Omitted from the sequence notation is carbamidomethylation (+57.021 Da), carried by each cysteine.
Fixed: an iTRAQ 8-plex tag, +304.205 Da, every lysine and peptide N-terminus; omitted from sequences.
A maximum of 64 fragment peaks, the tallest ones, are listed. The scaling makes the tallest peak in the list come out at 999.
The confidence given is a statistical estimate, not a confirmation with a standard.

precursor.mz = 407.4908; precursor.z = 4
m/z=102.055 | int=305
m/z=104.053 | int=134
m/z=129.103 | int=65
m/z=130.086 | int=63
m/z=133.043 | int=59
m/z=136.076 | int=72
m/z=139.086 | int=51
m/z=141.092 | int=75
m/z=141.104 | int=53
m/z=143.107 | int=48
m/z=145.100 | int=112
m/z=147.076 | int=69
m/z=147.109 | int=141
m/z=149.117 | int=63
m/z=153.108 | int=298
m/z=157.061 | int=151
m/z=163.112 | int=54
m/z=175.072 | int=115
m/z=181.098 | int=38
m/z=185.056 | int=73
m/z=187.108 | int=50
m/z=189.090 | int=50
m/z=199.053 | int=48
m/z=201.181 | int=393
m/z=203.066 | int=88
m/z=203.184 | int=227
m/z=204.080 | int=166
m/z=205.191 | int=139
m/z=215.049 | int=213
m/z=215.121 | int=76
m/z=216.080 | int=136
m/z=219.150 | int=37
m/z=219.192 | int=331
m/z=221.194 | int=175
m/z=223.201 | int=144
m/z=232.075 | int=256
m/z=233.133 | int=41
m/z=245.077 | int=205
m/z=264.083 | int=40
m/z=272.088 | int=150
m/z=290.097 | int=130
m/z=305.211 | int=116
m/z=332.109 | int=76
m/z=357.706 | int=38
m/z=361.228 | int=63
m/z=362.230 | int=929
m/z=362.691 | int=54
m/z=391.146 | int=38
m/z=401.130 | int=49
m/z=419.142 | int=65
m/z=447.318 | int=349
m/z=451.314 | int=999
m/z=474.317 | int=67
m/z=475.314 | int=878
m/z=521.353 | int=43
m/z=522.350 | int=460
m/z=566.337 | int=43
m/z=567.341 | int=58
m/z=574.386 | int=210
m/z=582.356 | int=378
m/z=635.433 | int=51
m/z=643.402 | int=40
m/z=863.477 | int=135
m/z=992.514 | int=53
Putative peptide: GLVSSDELAK [secure, 99%]
Modified residues: only the fixed ones
Molecular formula: C57[13C]14H123N17[15N]2O23
Theoretical neutral mass: 1625.9450 Da
Error: -6.7 ppm
Intensity explained: 47%
Backbone bonds with an ion: 7 of 9
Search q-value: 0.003
Order not shown by the fragments: S4-D6
Fragment ions: {"451.314": "y1", "522.350": "y2", "635.433": "y3", "362.230": "b1", "475.314": "b2", "574.386": "b3", "863.477": "b6", "992.514": "b7", "643.402": "b4-18", "447.318": "a2", "272.088": "int(SSD-18)", "290.097": "int(SSD)", "102.055": "imm. E", "305.211": "cleaved tag"}

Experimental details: Source species: Capra hircus. Sample details: strain: Anhui white goat; material: ovary; itraq mix: prepubertal and pubertal ovaries. Protein cleavage by trypsin. Mass spectrometer used: Q Exactive HF.